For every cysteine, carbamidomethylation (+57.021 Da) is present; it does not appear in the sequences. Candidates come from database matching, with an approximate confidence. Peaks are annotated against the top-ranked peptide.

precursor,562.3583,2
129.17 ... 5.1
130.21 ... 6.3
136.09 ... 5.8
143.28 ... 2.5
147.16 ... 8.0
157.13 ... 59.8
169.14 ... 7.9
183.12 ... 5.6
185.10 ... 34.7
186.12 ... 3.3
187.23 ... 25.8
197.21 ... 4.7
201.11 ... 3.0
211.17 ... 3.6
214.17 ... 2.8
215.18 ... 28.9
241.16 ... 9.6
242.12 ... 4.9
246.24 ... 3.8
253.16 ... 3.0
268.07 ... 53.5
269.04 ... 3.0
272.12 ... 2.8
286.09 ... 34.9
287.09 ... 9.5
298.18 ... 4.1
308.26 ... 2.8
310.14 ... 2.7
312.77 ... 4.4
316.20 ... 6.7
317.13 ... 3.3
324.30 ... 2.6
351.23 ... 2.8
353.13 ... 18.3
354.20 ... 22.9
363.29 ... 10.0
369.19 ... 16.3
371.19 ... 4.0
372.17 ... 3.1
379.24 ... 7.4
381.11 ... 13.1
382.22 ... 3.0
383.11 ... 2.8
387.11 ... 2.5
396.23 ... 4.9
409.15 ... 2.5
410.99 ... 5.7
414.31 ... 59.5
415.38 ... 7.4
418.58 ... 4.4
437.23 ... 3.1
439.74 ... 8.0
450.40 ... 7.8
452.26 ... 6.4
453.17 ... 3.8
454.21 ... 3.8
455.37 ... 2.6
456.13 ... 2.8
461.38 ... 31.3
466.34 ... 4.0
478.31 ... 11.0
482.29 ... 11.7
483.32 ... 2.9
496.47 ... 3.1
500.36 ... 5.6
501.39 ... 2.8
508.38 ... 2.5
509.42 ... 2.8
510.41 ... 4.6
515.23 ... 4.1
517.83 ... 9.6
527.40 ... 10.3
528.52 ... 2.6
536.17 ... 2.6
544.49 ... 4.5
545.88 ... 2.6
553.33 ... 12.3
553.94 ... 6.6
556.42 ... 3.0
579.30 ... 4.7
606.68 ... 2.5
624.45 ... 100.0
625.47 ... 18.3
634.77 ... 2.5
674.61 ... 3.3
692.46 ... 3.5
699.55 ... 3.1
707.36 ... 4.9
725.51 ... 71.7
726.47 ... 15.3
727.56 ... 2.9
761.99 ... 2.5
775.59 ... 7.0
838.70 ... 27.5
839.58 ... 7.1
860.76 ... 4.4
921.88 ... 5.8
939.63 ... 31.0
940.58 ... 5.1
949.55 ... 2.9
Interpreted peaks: 147.16 = y1, 246.24 = y2, 414.31 = y4, 527.40 = y5, 624.45 = y6, 725.51 = y7, 363.29 = y7^2, 838.70 = y8, 939.63 = y9, 185.10 = b2, 286.09 = b3, 500.36 = b5, 129.17 = y1-H2O, 510.41 = y5-NH3, 517.83 = y10-H2O^2, 482.29 = b5-H2O, 692.46 = b7-H2O, 157.13 = a2, 553.33 = parent-H2O^2, 415.38 = y4+i, 483.32 = b5-H2O+i, 528.52 = y5+i, 625.47 = y6+i, 726.47 = y7+i, 839.58 = y8+i, 940.58 = y9+i
Candidate peptides:
  ALTLTPLPAVK | secure
Modifications: none | Chemical formula: C53H94N12O14 | Error: +0.7 ppm | Share of listed intensity explained: 53% | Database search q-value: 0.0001 | Observed mass: 1122.702 Da

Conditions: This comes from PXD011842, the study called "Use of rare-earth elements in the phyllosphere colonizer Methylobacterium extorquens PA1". The analysed material came from Methylorubrum extorquens PA1. Recorded for this sample: strain: PA1; material: bacterial cells; setting: in planta (Arabidopsis thaliana phyllosphere). The proteins underwent trypsin digestion. Fragmentation was carried out by HCD, with Orbitrap Fusion as the instrument. Fragment tolerance: 0.5 m/z.